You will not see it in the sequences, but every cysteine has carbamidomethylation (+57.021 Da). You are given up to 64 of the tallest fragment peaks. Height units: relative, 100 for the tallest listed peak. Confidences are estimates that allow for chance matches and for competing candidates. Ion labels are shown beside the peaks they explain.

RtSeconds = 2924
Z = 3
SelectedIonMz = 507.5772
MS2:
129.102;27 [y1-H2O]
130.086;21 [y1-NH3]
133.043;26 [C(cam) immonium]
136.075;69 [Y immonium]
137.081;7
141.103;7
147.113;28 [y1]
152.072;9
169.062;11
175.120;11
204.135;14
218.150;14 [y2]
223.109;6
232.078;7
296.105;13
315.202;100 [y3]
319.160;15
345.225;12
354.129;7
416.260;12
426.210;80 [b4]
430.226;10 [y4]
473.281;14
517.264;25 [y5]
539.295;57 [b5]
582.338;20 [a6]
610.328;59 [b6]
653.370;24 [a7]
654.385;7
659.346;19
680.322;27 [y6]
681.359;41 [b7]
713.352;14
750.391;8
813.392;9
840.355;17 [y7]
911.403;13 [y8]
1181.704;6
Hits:
* RPGDIAACYSDPAK, probability 99%
Mods: only the fixed ones
Mass error: +0.6 ppm
Cleavages seen: 10 of 13
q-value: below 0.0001
From protein: UDP-glucose 4-epimerase (galE-1, A0A0H2ZN75)
Protein's organism: Streptococcus pneumoniae
Measured neutral mass: 1519.710 Da

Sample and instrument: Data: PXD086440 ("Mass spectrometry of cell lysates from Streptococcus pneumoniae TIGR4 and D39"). Species listed for the study: Streptococcus pneumoniae TIGR4 and Streptococcus pneumoniae D39. Cell lysates of Streptococcus pneumoniae strains TIGR4, a TIGR4 prp deletion mutant and D39 were fractionated by size-exclusion chromatography to identify an unknown protease. Protein bands from SDS-PAGE of the collected fractions were excised and identified by LC-MS/MS. Sample details: strain: TIGR4; genotype: wild type; material: cell lysate; extract: size-exclusion fractions 4-5, >10 kDa, SDS-PAGE band. Peptides were produced with trypsin as the protease. Instrument used: Q Exactive HF.